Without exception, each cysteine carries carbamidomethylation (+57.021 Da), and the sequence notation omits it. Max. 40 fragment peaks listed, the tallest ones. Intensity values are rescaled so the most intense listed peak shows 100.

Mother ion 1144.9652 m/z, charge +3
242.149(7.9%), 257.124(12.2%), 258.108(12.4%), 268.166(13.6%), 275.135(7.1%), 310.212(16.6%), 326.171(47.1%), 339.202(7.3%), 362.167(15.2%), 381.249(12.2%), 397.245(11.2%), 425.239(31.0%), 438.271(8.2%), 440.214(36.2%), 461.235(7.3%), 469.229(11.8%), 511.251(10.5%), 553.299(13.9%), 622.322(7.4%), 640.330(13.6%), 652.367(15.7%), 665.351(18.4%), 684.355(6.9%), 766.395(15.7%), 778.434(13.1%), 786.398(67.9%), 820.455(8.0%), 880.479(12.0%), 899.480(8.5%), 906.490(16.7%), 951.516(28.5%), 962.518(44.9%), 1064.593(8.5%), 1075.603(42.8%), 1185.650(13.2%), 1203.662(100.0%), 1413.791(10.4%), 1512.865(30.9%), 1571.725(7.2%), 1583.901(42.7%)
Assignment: TPVPIEEPVIQPLVAPVAGDIVLDAIPEVVSQQ - 0.90
Modifications: none
Monoisotopic mass: 3431.8803 Da
Error: -1.9 ppm
Matched intensity: 82%
Cleavages seen: 12 of 32
Observed mass: 3431.874 Da
Explained peaks:
1203.662: b11
786.398: y7
326.171: internal EPV
962.518: b9
1075.603: b10
1583.901: b15
440.214: internal PVAGD
425.239: internal PEVV
1512.865: b14
665.351: internal PVPIEE
310.212: internal VPI
766.395: b7
362.167: y3
553.299: internal PVAGDI
640.330: internal PEVVSQ
268.166: internal VAP
1185.650: b11-18
258.108: y2-17
257.124: y2-18
381.249: internal PLVA
469.229: internal PIEE
1413.791: b13
899.480: y8
438.271: internal PVIQ
242.149: internal IQ
339.202: internal IQP
461.235: y4
275.135: y2

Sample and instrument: Derived from Schistosoma mansoni. Conditions of this sample: material: esophageal fragment; time: adult, 45 days after mouse infection. The proteins underwent trypsin digestion.